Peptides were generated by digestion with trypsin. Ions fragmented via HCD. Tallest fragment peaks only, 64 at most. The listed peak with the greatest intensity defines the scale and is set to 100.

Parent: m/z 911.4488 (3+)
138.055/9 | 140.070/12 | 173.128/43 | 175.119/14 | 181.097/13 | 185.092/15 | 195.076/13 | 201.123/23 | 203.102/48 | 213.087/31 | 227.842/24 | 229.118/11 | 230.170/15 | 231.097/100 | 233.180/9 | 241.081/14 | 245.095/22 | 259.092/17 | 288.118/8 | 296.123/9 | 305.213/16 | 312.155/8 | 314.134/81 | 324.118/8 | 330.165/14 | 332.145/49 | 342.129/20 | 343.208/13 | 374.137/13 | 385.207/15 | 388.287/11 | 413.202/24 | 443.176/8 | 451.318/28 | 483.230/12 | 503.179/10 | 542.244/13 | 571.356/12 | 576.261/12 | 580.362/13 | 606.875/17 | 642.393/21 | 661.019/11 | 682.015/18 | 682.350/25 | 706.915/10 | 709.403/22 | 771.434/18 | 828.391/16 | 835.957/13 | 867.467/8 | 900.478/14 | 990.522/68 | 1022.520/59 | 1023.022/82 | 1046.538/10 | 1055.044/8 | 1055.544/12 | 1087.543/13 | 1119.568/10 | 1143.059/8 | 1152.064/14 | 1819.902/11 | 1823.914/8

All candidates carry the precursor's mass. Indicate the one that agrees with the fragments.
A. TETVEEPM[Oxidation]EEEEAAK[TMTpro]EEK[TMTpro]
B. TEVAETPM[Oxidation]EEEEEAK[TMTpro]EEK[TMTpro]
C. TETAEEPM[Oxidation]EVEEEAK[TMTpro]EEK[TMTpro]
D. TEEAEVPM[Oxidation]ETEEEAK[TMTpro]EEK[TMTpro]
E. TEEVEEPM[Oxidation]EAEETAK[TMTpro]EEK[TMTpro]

A fits best. Matched b and y fragment ions: 13 for A, 7 for B, 7 for C, 6 for D and 6 for E.

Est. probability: 99%
Fragment annotation: 451.318: y1, 580.362: y2, 709.403: y3, 571.356: y4²⁺, 606.875: y5²⁺, 642.393: y6²⁺, 706.915: y7²⁺, 771.434: y8²⁺, 835.957: y9²⁺, 900.478: y10²⁺, 1022.520: y12²⁺, 231.097: b2, 332.145: b3, 990.522: y12-CH4SO²⁺, 1143.059: y14-NH3²⁺, 213.087: b2-H2O, 314.134: b3-H2O, 413.202: b4-H2O, 542.244: b5-H2O, 203.102: a2, 173.128: int. TV-CO, 201.123: int. TV, 229.118: int. VE, 241.081: int. EE-H2O, 245.095: int. PM[Oxidation], 259.092: int. EE, 312.155: int. ETV-H2O, 330.165: int. ETV, 374.137: int. EPM[Oxidation], 503.179: int. EEPM[Oxidation], 305.213: tag ion, 1023.022: y12²⁺ iso1